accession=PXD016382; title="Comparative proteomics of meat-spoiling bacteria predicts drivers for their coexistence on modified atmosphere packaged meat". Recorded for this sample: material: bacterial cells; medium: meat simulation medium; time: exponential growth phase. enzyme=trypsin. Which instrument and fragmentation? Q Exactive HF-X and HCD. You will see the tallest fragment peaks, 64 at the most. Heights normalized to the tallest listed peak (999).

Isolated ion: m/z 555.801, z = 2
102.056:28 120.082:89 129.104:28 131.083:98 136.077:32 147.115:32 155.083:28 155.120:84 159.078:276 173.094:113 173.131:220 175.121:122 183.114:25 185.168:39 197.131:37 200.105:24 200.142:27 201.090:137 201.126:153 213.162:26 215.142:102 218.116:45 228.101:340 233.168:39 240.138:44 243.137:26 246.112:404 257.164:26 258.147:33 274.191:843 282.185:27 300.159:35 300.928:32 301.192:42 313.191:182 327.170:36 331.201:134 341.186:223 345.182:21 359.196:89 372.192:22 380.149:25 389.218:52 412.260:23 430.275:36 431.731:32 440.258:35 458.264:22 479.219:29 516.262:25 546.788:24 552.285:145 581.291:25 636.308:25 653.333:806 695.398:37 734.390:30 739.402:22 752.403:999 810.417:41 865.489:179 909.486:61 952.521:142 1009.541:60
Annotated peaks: 175.121 [y_1+ +R], 274.191 [y_2+ +V], 389.218 [y_3+ +D], 552.285 [y_4+ +Y], 653.333 [y_5+ +T], 327.170 [y_5++], 752.403 [y_6+ +V], 865.489 [y_7+ +I], 952.521 [y_8+ +S], 1009.541 [y_9+ +G], 159.078 [b_2+ +TG], 246.112 [b_3+ +S], 359.196 [b_4+ +I], 458.264 [b_5+ +V], 257.164 [y_2-NH3+], 372.192 [y_3-NH3+], 636.308 [y_5-NH3+], 734.390 [y_6-H2O+], 228.101 [b_3-H2O+], 341.186 [b_4-H2O+], 440.258 [b_5-H2O+], 131.083 [a_2+], 218.116 [a_3+], 331.201 [a_4+], 173.131 [SI-CO internal], 183.114 [SI-H2O internal], 185.168 [IV-CO internal], 201.126 [SI internal], 213.162 [IV internal], 240.138 [GSI-H2O internal], 258.147 [GSI internal], 380.149 [TYD internal], 479.219 [VTYD internal], 136.077 [Y immonium]
Proposed sequence: TGSIVTYDVR
Confidence: 99%
Modified residues: none
Elemental formula: C48H79N13O17
Theoretical neutral mass: 1109.5717 Da
Bonds covered: 9 of 9
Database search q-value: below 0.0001
Protein: Transcriptional regulator (KIJ07_04630, A0ABS7V431)
Position in protein: 32-41
Organism: Leuconostoc gelidum
Precursor neutral mass: 1109.587 Da
Stretches of unproven order: none